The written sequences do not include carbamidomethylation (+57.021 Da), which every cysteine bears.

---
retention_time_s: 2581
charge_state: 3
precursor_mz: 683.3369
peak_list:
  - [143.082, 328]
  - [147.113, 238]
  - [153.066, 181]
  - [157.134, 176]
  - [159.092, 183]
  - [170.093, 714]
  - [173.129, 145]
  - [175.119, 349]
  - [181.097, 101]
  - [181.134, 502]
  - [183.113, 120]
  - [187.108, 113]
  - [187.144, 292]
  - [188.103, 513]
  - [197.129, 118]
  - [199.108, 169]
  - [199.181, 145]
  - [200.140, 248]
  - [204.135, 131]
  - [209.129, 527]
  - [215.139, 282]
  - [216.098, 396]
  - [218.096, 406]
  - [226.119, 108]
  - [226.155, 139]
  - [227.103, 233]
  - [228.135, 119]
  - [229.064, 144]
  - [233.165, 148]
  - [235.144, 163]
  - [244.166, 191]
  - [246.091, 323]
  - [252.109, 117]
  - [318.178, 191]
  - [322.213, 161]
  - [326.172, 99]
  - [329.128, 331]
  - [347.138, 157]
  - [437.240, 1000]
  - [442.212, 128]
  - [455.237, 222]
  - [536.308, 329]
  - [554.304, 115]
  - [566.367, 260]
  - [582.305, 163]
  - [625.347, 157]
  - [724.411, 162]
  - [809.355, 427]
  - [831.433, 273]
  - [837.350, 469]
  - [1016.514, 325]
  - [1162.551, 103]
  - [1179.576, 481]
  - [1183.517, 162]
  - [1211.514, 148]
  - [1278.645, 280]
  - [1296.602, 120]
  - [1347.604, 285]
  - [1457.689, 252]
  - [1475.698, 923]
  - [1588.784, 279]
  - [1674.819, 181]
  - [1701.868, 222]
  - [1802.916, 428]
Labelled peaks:
147.11,y1
204.14,y2
318.18,y3
455.24,y4
554.30,y5
625.35,y6
724.41,y7
1475.70,y14
1588.78,y15
1701.87,y16
1802.92,y17
246.09,b2
347.14,b3
837.35,b7
1211.51,b11
187.11,y2-NH3
1457.69,y14-H2O
229.06,b2-NH3
329.13,b3-H2O
442.21,b4-H2O
218.10,a2
809.36,a7
1183.52,a11
First choice: NMTIIPEMVGSIVAVHNGK with a calcium ion in place of two protons (+37.947 Da); the site is not settled
Match probability: 90%
Species: Plasmodium falciparum; Precursor neutral mass: 2046.989 Da

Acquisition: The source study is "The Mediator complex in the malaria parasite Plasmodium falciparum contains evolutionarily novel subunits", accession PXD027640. Sample origin: Plasmodium falciparum 3D7. The proteins had been digested by trypsin. Spectra from Q Exactive.